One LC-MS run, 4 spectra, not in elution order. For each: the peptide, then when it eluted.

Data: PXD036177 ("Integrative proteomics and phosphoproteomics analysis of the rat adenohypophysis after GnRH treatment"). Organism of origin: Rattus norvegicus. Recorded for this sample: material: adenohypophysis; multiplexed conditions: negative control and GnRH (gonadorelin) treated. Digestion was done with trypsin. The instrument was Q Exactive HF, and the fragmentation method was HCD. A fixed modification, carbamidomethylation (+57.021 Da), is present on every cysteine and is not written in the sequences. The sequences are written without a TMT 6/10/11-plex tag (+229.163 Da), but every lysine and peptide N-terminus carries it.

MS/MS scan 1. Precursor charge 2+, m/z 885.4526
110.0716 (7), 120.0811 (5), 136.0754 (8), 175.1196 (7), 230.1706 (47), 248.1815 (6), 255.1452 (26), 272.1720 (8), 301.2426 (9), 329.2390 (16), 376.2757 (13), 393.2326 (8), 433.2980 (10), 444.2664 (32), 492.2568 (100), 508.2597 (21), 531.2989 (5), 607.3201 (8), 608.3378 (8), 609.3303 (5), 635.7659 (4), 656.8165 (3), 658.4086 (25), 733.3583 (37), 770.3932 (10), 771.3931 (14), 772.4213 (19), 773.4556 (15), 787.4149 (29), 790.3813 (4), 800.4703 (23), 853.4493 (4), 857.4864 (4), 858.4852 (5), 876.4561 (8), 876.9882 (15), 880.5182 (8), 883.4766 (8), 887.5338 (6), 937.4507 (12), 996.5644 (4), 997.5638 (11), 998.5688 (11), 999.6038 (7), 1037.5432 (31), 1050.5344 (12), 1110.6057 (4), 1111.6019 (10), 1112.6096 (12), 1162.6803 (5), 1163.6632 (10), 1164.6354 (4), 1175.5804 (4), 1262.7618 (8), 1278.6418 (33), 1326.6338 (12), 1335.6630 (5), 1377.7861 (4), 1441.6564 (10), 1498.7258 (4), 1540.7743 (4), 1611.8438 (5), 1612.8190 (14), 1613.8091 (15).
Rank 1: VDSSN[+0.9840]GFLIDGYPR 99%
Interpreted peaks:
mz,ion
175.1196,y1+ +R
272.1720,y2+ +P
492.2568,y4+ +GY
1037.5432,y9+
1326.6338,y12+ +SSN[+0.9840]
1441.6564,y13+ +D
329.2390,b1+ +V
444.2664,b2+ +D
531.2989,b3+ +S
733.3583,b5+ +SN[+0.9840]
790.3813,b6+ +G
937.4507,b7+ +F
1050.5344,b8+ +L
1278.6418,b10+ +ID
1335.6630,b11+ +G
1498.7258,b12+ +Y
255.1452,y2-NH3+
301.2426,a1+
120.0811,imm. F
136.0754,imm. Y
230.1706,intact tag
Elution time: 45.1 minutes

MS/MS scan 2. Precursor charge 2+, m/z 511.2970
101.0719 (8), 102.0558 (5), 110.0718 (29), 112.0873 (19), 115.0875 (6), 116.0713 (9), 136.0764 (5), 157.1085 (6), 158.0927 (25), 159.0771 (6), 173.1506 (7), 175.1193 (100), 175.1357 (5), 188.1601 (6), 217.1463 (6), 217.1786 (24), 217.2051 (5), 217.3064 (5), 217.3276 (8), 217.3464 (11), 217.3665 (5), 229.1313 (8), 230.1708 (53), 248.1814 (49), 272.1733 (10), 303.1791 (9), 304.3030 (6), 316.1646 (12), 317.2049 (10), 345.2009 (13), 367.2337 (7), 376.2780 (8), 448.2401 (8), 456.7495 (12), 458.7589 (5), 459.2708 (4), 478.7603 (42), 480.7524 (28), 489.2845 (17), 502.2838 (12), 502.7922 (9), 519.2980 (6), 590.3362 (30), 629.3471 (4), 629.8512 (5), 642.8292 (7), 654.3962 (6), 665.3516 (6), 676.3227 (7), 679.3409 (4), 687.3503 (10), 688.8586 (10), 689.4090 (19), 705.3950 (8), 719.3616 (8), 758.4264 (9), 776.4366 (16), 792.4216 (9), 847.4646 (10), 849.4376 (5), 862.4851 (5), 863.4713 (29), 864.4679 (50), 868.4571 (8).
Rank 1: STTAVSAR 98%
Interpreted peaks:
mz,ion
175.1193,y1+ +R
705.3950,y7+
317.2049,b1+ +S
519.2980,b3+ +TT
590.3362,b4+ +A
689.4090,b5+ +V
776.4366,b6+ +S
847.4646,b7+ +A
157.1085,y1-H2O+
158.0927,y1-NH3+
229.1313,y2-NH3+
316.1646,y3-NH3+
758.4264,b6-H2O+
502.2838,p-H2O++
502.7922,p-NH3++
112.0873,imm. R-NH3
230.1708,intact tag
Elution time: 9.9 minutes

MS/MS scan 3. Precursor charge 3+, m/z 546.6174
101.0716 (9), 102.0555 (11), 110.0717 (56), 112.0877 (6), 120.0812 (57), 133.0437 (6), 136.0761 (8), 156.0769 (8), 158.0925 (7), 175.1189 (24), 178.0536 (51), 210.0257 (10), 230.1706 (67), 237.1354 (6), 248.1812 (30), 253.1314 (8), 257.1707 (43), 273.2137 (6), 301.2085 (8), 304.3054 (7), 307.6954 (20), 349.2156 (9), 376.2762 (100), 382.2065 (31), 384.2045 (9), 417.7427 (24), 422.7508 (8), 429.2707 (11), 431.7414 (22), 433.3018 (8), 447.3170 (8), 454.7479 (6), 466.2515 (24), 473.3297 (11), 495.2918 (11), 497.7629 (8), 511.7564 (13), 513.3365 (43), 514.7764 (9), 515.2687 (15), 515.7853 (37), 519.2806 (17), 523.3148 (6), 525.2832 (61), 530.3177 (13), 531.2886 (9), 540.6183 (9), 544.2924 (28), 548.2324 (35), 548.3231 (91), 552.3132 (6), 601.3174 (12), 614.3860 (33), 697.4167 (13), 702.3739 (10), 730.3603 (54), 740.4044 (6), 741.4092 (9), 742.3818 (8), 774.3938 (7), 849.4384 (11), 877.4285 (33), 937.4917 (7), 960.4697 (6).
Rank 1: AQN[+0.9840]GEFM[+15.9949]THK 99%
Interpreted peaks:
mz,ion
376.2762,y1+ +K
513.3365,y2+ +H
257.1707,y2++
614.3860,y3+ +T
307.6954,y3++
454.7479,y5++ +FM[+15.9949]
301.2085,b1+ +A
429.2707,b2+ +Q
544.2924,b3+ +N[+0.9840]
601.3174,b4+ +G
730.3603,b5+ +E
877.4285,b6+ +F
422.7508,y5-CH4SO++
960.4697,b7-CH4SO+
273.2137,a1+
849.4384,a6+
525.2832,p-CH4SO+++
540.6183,p-H2O+++
101.0716,imm. Q
102.0555,imm. E
110.0717,imm. H
120.0812,imm. F
230.1706,intact tag
Elution time: 18.1 minutes

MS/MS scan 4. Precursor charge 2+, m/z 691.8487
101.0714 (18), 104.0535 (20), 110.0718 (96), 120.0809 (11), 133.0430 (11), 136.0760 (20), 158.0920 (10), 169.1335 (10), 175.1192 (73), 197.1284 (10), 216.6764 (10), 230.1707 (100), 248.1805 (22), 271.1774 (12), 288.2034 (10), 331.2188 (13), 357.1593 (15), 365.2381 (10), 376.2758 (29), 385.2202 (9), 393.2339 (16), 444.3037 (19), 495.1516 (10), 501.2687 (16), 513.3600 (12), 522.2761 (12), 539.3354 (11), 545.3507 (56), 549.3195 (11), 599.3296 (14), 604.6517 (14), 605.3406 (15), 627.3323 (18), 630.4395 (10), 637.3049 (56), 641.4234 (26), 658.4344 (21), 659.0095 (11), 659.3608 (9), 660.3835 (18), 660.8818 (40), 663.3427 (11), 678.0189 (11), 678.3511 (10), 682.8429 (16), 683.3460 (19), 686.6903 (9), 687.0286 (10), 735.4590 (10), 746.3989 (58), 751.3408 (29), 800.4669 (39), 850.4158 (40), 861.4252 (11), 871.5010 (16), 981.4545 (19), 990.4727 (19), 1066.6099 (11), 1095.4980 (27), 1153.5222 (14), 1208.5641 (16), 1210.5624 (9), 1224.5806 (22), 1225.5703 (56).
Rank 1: YEN[+0.9840]NVMNIR 99%
Interpreted peaks:
mz,ion
175.1192,y1+ +R
288.2034,y2+ +I
746.3989,y6+
861.4252,y7+ +N[+0.9840]
990.4727,y8+ +E
393.2339,b1+ +Y
522.2761,b2+ +E
637.3049,b3+ +N[+0.9840]
751.3408,b4+ +N
850.4158,b5+ +V
981.4545,b6+ +M
1095.4980,b7+ +N
158.0920,y1-NH3+
271.1774,y2-NH3+
385.2202,y3-NH3+
365.2381,a1+
682.8429,p-H2O++
104.0535,imm. M
136.0760,imm. Y
230.1707,intact tag
683.3460,p-H2O++ M+1
Elution time: 31.3 minutes